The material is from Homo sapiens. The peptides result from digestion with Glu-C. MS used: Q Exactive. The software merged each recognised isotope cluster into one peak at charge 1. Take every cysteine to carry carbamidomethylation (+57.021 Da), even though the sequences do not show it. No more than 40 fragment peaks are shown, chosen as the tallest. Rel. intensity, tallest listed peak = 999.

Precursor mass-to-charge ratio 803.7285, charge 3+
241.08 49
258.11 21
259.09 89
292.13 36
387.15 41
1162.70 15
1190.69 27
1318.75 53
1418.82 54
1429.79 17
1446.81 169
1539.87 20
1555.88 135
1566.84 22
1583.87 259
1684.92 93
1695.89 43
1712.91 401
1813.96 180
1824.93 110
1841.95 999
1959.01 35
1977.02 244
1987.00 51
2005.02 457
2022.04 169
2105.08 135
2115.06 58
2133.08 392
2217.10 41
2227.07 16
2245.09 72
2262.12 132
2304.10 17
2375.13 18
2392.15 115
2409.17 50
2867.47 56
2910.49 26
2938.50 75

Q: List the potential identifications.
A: LLRHRCQLLQQHEEYQEE
Reliability: 99%

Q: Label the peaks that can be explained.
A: {"internal QE": 258.11, "y2-H2O": 259.09, "internal YQ": 292.13, "y3-H2O": 387.15, "a9": 1162.70, "b9": 1190.69, "b10": 1318.75, "a11": 1418.82, "b11-NH3": 1429.79, "b11": 1446.81, "a12": 1555.88, "b12-NH3": 1566.84, "b12": 1583.87, "a13": 1684.92, "b13-NH3": 1695.89, "b13": 1712.91, "a14": 1813.96, "b14-NH3": 1824.93, "b14": 1841.95, "a15": 1977.02, "b15-H2O": 1987.00, "b15": 2005.02, "a16": 2105.08, "b16-H2O": 2115.06, "b16": 2133.08, "b17-NH3": 2245.09, "b17": 2262.12, "precursor": 2409.17}